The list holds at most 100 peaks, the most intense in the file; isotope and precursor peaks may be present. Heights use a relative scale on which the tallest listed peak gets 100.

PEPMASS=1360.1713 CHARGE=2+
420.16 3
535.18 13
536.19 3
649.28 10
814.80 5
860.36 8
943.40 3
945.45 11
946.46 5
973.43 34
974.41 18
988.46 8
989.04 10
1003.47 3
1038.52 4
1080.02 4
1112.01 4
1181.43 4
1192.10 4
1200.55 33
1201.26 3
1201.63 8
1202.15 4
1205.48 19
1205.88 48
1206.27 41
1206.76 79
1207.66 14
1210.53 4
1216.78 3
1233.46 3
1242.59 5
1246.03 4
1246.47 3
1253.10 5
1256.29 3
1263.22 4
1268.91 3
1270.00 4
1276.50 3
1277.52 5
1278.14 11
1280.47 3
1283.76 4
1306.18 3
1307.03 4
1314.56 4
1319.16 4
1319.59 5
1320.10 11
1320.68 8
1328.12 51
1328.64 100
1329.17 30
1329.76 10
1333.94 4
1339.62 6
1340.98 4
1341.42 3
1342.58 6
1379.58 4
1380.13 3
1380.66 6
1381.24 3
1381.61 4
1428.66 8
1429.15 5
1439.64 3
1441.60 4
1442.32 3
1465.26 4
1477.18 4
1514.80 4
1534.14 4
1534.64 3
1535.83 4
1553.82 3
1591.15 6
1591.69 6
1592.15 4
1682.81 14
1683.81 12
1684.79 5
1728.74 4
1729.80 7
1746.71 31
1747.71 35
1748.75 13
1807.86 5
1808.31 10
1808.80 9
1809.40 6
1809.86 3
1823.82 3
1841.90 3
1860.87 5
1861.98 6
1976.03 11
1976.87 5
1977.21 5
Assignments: 420.16 [b1] | 535.18 [b2] | 536.19 [b2 13C] | 649.28 [b3] | 860.36 [b5] | 945.45 [a6] | 973.43 [b6] | 974.41 [b6 13C] | 988.46 [b15++] | 1379.58 [b10] | 1439.64 [y12] | 1534.64 [y13-H2O] | 1535.83 [b11] | 1728.74 [y15-H2O] | 1729.80 [y15-NH3] | 1746.71 [y15] | 1747.71 [y15 13C] | 1841.90 [y16-H2O] | 1860.87 [b14] | 1861.98 [b14 13C] | 1976.03 [b15] | 1976.87 [b15 13C]
Sequence: [TMTpro]-DDNPNLPPLVRPEVDVM[Oxidation]C[Carbamidomethyl]TAF
Certainty: 0.90
Chemical formula: C112[13C]7H188N28[15N]2O38S2
Explained intensity: 23%
Bond coverage: 10 of 20
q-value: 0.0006
Measured neutral mass: 2718.328 Da
Cleavage: one end was not made by the enzyme

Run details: The sample originates from Macaca mulatta. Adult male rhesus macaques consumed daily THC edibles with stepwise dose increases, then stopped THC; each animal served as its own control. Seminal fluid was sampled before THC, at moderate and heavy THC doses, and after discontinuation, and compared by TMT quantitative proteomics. Experimental condition: run type: fraction series; material: seminal fluid; mixed conditions: pre-THC, moderate THC, heavy THC and post-discontinuation samples plus pooled reference. Proteins were proteolysed with trypsin. The mass spectrometer used for acquisition was Orbitrap Fusion. Fragment tolerance: 0.5 m/z.